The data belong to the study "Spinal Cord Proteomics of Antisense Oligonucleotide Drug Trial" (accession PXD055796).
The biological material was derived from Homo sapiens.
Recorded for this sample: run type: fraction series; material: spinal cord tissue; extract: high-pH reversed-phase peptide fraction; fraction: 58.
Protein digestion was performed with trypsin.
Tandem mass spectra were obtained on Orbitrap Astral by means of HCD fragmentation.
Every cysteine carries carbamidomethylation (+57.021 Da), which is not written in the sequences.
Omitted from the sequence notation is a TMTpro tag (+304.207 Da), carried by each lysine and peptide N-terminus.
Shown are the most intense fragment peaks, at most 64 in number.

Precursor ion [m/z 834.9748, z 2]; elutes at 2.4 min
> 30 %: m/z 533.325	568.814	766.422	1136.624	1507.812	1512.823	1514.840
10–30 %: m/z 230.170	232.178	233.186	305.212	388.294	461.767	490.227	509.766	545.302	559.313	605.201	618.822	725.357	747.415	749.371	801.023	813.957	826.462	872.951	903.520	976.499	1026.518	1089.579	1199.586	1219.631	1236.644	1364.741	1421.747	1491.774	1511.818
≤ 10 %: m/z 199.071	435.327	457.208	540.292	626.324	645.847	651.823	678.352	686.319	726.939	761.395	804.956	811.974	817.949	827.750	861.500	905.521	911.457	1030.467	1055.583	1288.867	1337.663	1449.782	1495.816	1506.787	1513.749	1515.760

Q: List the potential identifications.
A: IDVDRGEEK (0.95)

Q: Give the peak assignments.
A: 766.422 -> y(4) | 461.767 -> y(5)²⁺ | 1136.624 -> y(7) | 568.814 -> y(7)²⁺ | 626.324 -> y(8)²⁺ | 533.325 -> b(2) | 747.415 -> b(4) | 903.520 -> b(5) | 1089.579 -> b(7) | 545.302 -> b(7)²⁺ | 826.462 -> precursor-NH3²⁺ | 305.212 -> cleaved tag

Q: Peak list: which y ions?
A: y4, y5, y7 and y8.